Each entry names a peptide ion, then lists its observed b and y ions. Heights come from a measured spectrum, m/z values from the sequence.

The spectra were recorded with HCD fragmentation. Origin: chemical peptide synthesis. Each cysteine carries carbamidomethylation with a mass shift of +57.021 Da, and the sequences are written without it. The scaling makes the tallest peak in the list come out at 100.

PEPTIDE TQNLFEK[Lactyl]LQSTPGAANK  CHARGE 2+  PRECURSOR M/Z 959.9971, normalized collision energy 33
147.113:6 (y1), 230.114:38 (b2), 261.156:13 (y2), 332.193:13 (y3), 344.156:33 (b3), 403.230:7 (y4), 457.241:13 (b4), 460.251:5 (y5), 557.304:100 (y6), 604.309:4 (b5),
658.346:19 (y12²⁺), 658.352:19 (y7), 745.384:20 (y8), 873.442:13 (y9), 933.468:8 (b7), 986.527:21 (y10), 1186.643:14 (y11), 1315.685:14 (y12), 1462.754:15 (y13)

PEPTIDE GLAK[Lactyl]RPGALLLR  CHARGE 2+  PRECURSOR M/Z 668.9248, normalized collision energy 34
171.113:15 (b2), 175.119:82 (y1), 242.150:7 (b3), 288.203:7 (y2), 401.287:3 (y3), 412.243:3 (b8²⁺), 442.266:9 (b4), 448.295:4 (y8²⁺), 468.785:6 (b9²⁺), 514.371:2 (y4),
525.327:7 (b10²⁺), 548.353:5 (y9²⁺), 583.872:3 (y10²⁺), 585.408:2 (y5), 598.367:23 (b5), 642.430:3 (y6), 739.482:100 (y7), 752.441:2 (b7), 823.478:8 (b8), 936.562:26 (b9),
1049.647:26 (b10), 1162.731:35 (b11)

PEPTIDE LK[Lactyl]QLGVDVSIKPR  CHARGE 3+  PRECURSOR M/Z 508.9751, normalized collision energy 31
175.119:63 (y1), 257.179:12 (y4²⁺), 272.172:49 (y2), 278.179:2 (b4²⁺), 300.695:16 (y5²⁺), 306.689:5 (b5²⁺), 314.207:75 (b2), 350.229:22 (y6²⁺), 356.224:7 (b6²⁺), 400.267:38 (y3),
407.743:22 (y7²⁺), 442.266:38 (b3), 457.277:27 (y8²⁺), 485.788:32 (y9²⁺), 513.351:16 (y4), 542.330:38 (y10²⁺), 600.383:100 (y5), 606.359:22 (y11²⁺), 612.372:13 (b5), 699.451:29 (y6),
706.417:17 (y12²⁺), 814.478:35 (y7), 826.467:9 (b7), 913.547:3 (y8), 970.568:34 (y9), 1083.652:11 (y10), 1211.711:2 (y11)

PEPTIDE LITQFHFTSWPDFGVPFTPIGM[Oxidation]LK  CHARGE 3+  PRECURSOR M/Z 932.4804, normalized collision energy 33
147.113:28 (y1), 227.175:33 (b2), 260.197:16 (y2), 328.223:11 (b3), 464.254:19 (y4), 510.283:25 (y9²⁺), 674.391:83 (y6), 740.409:26 (b6), 775.438:18 (y7), 887.477:24 (b7),
922.507:15 (y8), 988.525:23 (b8), 1019.559:100 (y9), 1075.557:12 (b9), 1261.636:21 (b10), 1473.716:13 (b12), 1677.806:11 (b14)

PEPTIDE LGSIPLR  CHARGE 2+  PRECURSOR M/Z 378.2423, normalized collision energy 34
171.113:16 (b2), 175.119:100 (y1), 258.145:3 (b3), 288.203:12 (y2), 371.229:7 (b4)

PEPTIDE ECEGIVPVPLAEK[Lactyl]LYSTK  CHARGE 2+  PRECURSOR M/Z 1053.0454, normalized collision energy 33
147.113:11 (y1), 248.160:4 (y2), 335.193:5 (y3), 476.145:7 (b4), 498.256:7 (y4), 611.340:45 (y5), 811.456:14 (y6), 940.499:14 (y7), 1011.536:11 (y8), 1221.672:64 (y10),
1417.794:100 (y12), 1516.862:24 (y13)

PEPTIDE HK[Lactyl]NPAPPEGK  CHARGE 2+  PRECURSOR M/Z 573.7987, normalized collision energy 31
147.113:27 (y1), 204.134:31 (y2), 333.177:3 (y3), 338.182:57 (b2), 359.188:7 (b6²⁺), 405.211:1 (y8²⁺), 430.230:26 (y4), 452.225:18 (b3), 500.746:1 (b9²⁺), 505.269:4 (y9²⁺),
527.282:100 (y5), 549.278:3 (b4), 598.320:6 (y6), 620.315:41 (b5), 695.372:15 (y7), 717.368:2 (b6), 809.415:26 (y8), 943.463:7 (b8), 1000.485:3 (b9), 1009.531:9 (y9)

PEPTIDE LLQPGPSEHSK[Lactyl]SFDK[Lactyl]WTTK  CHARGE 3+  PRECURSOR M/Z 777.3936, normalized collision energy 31
147.113:21 (y1), 227.175:39 (b2), 248.160:7 (y2), 349.208:13 (y3), 355.234:18 (b3), 480.251:1 (b9²⁺), 535.287:6 (y4), 735.404:9 (y5), 740.875:3 (b13²⁺), 850.430:7 (y6),
862.910:12 (y13²⁺), 911.436:17 (y14²⁺), 939.947:14 (y15²⁺), 988.473:100 (y16²⁺), 997.499:5 (y7), 1084.531:8 (y8), 1284.647:1 (y9), 1371.679:8 (y10), 1508.738:5 (y11), 1724.813:3 (y13)